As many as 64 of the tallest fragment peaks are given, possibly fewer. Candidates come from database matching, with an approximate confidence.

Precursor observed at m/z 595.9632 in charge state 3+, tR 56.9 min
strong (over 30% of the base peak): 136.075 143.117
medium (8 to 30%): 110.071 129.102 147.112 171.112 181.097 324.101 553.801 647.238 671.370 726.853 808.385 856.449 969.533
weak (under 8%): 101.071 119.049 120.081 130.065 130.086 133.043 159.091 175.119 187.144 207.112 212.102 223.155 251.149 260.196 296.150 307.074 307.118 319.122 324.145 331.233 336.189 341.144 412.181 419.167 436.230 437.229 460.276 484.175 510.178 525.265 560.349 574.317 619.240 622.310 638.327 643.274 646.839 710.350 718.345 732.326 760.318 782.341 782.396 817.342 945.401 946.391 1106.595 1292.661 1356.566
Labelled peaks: 147.112 y1, 260.196 y2, 331.233 y3, 460.276 y4, 574.317 y5, 671.370 y6, 336.189 y6^2, 856.449 y8, 969.533 y9, 1106.595 y10, 553.801 y10^2, 1292.661 y11, 646.839 y11^2, 726.853 y12^2, 808.385 y13^2, 171.112 b2, 817.342 b6, 129.102 y1-H2O, 130.086 y1-NH3, 782.396 y7-NH3, 638.327 y11-NH3^2, 718.345 y12-NH3^2, 143.117 a2, 212.102 internal-PN, 223.155 internal-HI-CO, 251.149 internal-HI, 296.150 internal-WH-CO, 324.101 internal-YC[Carbamidomethyl], 324.145 internal-WH, 341.144 internal-PNE, 412.181 internal-PNEA, 436.230 internal-HIGQ, 437.229 internal-WHI, 484.175 internal-C[Carbamidomethyl]WH, 510.178 internal-YC[Carbamidomethyl]W, 525.265 internal-PNEAL, 647.238 internal-YC[Carbamidomethyl]WH, 101.071 Imm-Q, 110.071 Imm-H, 133.043 Imm-C(cam), 136.075 Imm-Y, 159.091 Imm-W
Suggested sequence: GIYC[Carbamidomethyl]WHIGQPNEALK [very high]
Modified residues: carbamidomethylation on C4
Calculated monoisotopic mass: 1784.8668 Da
Precursor mass error: +0.5 ppm
Share of listed intensity explained: 84%
Bonds covered: 12 of 14
From protein: Tetratricopeptide repeat protein 21A (TTC21A, Q8NDW8)
Location: 1035-1049
Species: Homo sapiens
Observed mass: 1784.868 Da

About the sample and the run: Material from Homo sapiens was analysed. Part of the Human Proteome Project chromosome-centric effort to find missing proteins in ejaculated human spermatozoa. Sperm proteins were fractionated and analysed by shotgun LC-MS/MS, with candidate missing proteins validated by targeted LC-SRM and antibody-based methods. Recorded for this sample: material: ejaculated spermatozoa. The digest was prepared with trypsin. Acquired with HCD fragmentation.